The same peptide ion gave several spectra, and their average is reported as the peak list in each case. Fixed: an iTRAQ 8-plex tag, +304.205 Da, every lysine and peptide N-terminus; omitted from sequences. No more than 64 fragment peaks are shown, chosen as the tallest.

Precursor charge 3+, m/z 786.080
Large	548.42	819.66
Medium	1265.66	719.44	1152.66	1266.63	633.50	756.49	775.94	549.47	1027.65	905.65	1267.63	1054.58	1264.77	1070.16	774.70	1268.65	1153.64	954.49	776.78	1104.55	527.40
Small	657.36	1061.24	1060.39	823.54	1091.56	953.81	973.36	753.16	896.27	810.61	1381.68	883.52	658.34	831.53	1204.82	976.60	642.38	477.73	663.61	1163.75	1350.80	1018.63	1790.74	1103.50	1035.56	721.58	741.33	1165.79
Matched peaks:
y(2)	548.42
b(12) 2+	819.66
b(9)	1265.66
y(4)	719.44
b(8)	1152.66
b(9) isotope	1266.63
b(9) 2+	633.50
y(2) isotope	549.47
b(8) isotope	1153.64
b(6)	954.49
b(7) 2+	527.40
y(7)	1091.56
b(12)-H2O 2+	810.61
b(5)	883.52
y(5)-NH3	831.53
y(8)	1204.82
y(6)	976.60
b(6) 2+	477.73
b(7)-H2O	1035.56
What it could be: {"YDDNAAVVIDQEGNPK": "very likely, 90%"}
PTMs: only the fixed ones; Elemental formula: C88[13C]14H162N26[15N]2O35; Intensity explained: 61%; Backbone bonds with an ion: 8 of 15; From protein: Large ribosomal subunit protein uL14c (rpl14, P56792); Species: Arabidopsis thaliana

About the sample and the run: The sample derives from Arabidopsis thaliana. The peptide ions were fragmented by CID. Fragments were measured at unit resolution, so match them within 0.5 m/z.